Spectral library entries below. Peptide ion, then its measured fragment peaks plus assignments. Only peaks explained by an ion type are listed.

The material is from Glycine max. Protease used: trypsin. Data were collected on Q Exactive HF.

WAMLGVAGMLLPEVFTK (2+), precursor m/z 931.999
(129.10 m/z, 4) = y1-18
(147.11 m/z, 5) = y1
(159.09 m/z, 32) = Imm-W
(217.14 m/z, 11) = int ML-28
(227.10 m/z, 18) = int PE
(230.13 m/z, 25) = a2
(245.13 m/z, 4) = int ML
(248.16 m/z, 11) = y2
(258.12 m/z, 100) = b2
(302.15 m/z, 13) = int MLG
(326.17 m/z, 23) = int PEV
(373.19 m/z, 13) = int AMLG
(389.16 m/z, 34) = b3
(395.23 m/z, 22) = y3
(473.24 m/z, 4) = int PEVF
(494.30 m/z, 15) = y4
(574.29 m/z, 4) = int PEVFT
(658.34 m/z, 7) = b6
(702.38 m/z, 8) = y6-18
(720.39 m/z, 95) = y6
(833.47 m/z, 17) = y7
(946.56 m/z, 10) = y8
(1134.61 m/z, 21) = y10
(1205.65 m/z, 24) = y11
(1304.73 m/z, 8) = y12
(1361.74 m/z, 11) = y13
(1362.76 m/z, 12) = y13 isotope
Estimated probability: 0.99

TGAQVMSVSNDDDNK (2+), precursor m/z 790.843
(129.10 m/z, 15) = y1-18
(159.08 m/z, 42) = b2
(230.11 m/z, 76) = b3
(261.15 m/z, 28) = y2
(358.17 m/z, 98) = b4
(457.24 m/z, 29) = b5
(807.31 m/z, 41) = y7
(993.42 m/z, 82) = y9
(1124.46 m/z, 100) = y10
Estimated probability: 0.99

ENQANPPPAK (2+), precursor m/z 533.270
(84.04 m/z, 32) = Imm-E-18
(84.08 m/z, 7) = Imm-K-17
(101.07 m/z, 23) = Imm-Q
(102.06 m/z, 15) = a1
(129.10 m/z, 9) = y1-18
(130.09 m/z, 6) = y1-17
(147.11 m/z, 16) = y1
(195.11 m/z, 9) = int PP
(226.08 m/z, 33) = b2-18
(243.11 m/z, 16) = int NQ
(244.09 m/z, 8) = b2
(315.20 m/z, 25) = y3
(354.14 m/z, 37) = b3-18
(355.13 m/z, 6) = b3-17
(363.20 m/z, 7) = int PPPA
(372.15 m/z, 6) = b3
(412.25 m/z, 56) = y4
(425.18 m/z, 6) = b4-18
(509.31 m/z, 100) = y5
(606.32 m/z, 6) = y6-17
(623.35 m/z, 13) = y6
(694.39 m/z, 11) = y7
Estimated probability: 0.99

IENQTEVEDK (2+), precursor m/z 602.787
(84.04 m/z, 9) = Imm-E-18
(84.08 m/z, 13) = Imm-K-17
(86.10 m/z, 100) = Imm-L/I
(87.06 m/z, 4) = Imm-N
(101.07 m/z, 4) = Imm-Q
(102.06 m/z, 8) = Imm-E
(129.10 m/z, 17) = y1-18
(130.09 m/z, 6) = y1-17
(147.11 m/z, 15) = y1
(215.14 m/z, 43) = a2
(229.12 m/z, 3) = int EV
(230.11 m/z, 3) = int QT
(231.10 m/z, 3) = int TE
(243.11 m/z, 9) = int NQ
(243.13 m/z, 23) = b2
(262.14 m/z, 14) = y2
(373.17 m/z, 10) = y3-18
(391.18 m/z, 10) = y3
(490.25 m/z, 13) = y4
(619.29 m/z, 8) = y5
(720.34 m/z, 15) = y6
(831.36 m/z, 4) = y7-17
(848.39 m/z, 3) = y7
(962.44 m/z, 17) = y8
(1073.46 m/z, 3) = y9-18
(1074.45 m/z, 4) = y9-17
(1091.49 m/z, 7) = y9
Estimated probability: 0.99